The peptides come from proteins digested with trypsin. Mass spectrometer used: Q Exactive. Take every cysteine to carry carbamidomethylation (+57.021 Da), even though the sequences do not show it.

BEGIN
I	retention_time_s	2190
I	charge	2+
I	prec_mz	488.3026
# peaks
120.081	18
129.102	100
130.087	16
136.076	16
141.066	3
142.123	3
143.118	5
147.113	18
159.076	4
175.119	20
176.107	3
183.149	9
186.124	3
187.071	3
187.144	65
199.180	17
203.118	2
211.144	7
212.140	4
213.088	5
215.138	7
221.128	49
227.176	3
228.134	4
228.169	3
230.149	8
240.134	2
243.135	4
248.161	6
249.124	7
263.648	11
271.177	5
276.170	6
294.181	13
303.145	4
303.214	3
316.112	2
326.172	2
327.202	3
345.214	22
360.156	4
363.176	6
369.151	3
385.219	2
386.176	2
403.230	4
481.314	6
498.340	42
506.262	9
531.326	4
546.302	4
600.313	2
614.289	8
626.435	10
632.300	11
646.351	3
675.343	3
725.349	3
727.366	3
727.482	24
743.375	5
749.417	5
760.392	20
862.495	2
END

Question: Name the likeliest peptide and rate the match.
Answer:
  TFTKPIIR [high, 98%]

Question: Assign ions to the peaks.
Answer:
120.081: imm(F)
175.119: y1+
221.128: a2+
249.124: b2+
271.177: y2-NH3+
327.202: int. TKP
481.314: y4-NH3+
498.340: y4+
626.435: y5+
727.482: y6+